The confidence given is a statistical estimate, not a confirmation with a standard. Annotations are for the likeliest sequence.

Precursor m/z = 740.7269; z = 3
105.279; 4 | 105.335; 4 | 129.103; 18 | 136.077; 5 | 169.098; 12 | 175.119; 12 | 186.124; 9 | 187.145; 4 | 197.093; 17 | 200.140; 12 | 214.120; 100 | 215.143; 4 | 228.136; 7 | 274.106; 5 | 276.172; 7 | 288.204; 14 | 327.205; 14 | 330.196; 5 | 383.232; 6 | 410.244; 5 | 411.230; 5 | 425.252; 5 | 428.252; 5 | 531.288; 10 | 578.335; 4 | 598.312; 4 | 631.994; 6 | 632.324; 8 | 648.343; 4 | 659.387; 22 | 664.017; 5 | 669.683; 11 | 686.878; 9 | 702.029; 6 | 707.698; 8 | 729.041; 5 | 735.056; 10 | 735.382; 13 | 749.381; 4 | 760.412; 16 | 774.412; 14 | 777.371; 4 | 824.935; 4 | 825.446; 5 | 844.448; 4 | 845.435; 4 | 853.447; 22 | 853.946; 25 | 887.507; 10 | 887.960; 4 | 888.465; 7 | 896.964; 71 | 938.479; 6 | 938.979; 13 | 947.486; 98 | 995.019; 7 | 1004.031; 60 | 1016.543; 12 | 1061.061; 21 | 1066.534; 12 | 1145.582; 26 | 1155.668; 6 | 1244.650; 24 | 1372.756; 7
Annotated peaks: 175.119 is y1, 186.124 is a2, 197.093 is b2-NH3, 200.140 is int(NL-CO), 214.120 is b2, 228.136 is int(NL), 274.106 is int(SGE), 276.172 is int(FK), 288.204 is y2, 327.205 is b3, 330.196 is y5^2, 410.244 is b4-H2O, 411.230 is b4-NH3, 428.252 is b4, 531.288 is y4, 631.994 is y16^3, 632.324 is y16^3 M+1, 659.387 is y5, 686.878 is y11^2, 707.698 is y18^3, 735.056 is precursor-NH3^3, 760.412 is y12^2, 774.412 is y6, 824.935 is y13^2, 844.448 is y14-H2O^2, 845.435 is b15^2, 853.447 is y14^2, 853.946 is y14^2 M+1, 887.507 is y7, 887.960 is y15-H2O^2, 888.465 is y15-H2O^2 M+1, 896.964 is y15^2, 938.479 is y16-H2O^2, 938.979 is y16-NH3^2, 947.486 is y16^2, 995.019 is y17-H2O^2, 1004.031 is y17^2, 1016.543 is y8, 1061.061 is y18^2, 1145.582 is y9, 1244.650 is y10, 1372.756 is y11
First choice: VNLTSGEFKVEELDKNELR
Confidence: 99%
PTMs: none | Monoisotopic mass: 2219.1434 Da | Share of listed intensity explained: 84% | Bonds covered: 17 of 18 | Neutral mass: 2219.159 Da | Residues whose order the peaks leave open: N16-E17

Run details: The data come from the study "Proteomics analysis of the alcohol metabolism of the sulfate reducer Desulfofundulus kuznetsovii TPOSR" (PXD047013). Species of origin: Desulfofundulus sp. TPOSR. Sample details: strain: TPOSR (DSM 110707); genome: GCF_011393055.1; material: cells; treatment: lactate (20 mM) as electron donor; time: mid-exponential phase. Proteins were digested with trypsin. Which instrument and fragmentation? Orbitrap Exploris 480 and HCD.